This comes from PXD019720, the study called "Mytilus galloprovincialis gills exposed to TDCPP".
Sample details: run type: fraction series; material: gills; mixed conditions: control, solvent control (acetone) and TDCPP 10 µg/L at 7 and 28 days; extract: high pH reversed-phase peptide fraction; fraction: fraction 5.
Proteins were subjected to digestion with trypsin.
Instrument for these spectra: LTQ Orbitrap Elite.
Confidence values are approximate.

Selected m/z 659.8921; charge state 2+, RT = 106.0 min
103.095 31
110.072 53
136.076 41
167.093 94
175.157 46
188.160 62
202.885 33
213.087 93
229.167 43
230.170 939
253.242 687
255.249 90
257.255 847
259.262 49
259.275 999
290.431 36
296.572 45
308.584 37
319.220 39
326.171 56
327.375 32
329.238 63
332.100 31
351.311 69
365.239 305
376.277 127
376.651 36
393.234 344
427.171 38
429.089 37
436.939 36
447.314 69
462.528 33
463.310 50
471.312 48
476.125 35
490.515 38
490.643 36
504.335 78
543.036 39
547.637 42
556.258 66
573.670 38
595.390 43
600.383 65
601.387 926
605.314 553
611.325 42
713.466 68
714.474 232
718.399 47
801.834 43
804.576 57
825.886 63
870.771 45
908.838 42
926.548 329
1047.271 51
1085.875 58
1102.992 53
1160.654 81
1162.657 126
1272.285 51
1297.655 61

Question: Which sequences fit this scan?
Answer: (+229.16)-YPDIPGAK(+229.16)
P(correct): 99%

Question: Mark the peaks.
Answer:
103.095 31 ?
110.072 53 ?
136.076 41 imm. Y
167.093 94 ?
175.157 46 ?
188.160 62 ?
202.885 33 ?
213.087 93 ?
229.167 43 ?
230.170 939 intact tag
253.242 687 ?
255.249 90 ?
257.255 847 ?
259.262 49 ?
259.275 999 ?
290.431 36 ?
296.572 45 ?
308.584 37 ?
319.220 39 ?
326.171 56 internal-PDI
327.375 32 ?
329.238 63 ?
332.100 31 ?
351.311 69 ?
365.239 305 a1
376.277 127 y1
376.651 36 ?
393.234 344 b1
427.171 38 ?
429.089 37 ?
436.939 36 ?
447.314 69 y2
462.528 33 ?
463.310 50 ?
471.312 48 ?
476.125 35 ?
490.515 38 ?
490.643 36 ?
504.335 78 y3
543.036 39 ?
547.637 42 ?
556.258 66 ?
573.670 38 ?
595.390 43 ?
600.383 65 ?
601.387 926 y4
605.314 553 b3
611.325 42 ?
713.466 68 ?
714.474 232 y5
718.399 47 b4
801.834 43 ?
804.576 57 ?
825.886 63 ?
870.771 45 ?
908.838 42 ?
926.548 329 y7
1047.271 51 ?
1085.875 58 ?
1102.992 53 ?
1160.654 81 ?
1162.657 126 ?
1272.285 51 ?
1297.655 61 ?

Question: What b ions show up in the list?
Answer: b1, b3 and b4.

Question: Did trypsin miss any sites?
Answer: Zero.

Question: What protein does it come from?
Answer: thioredoxin-disulfide reductase (NADPH) (MGAL_10B081828, A0A8B6BUY9), residues 267 to 274.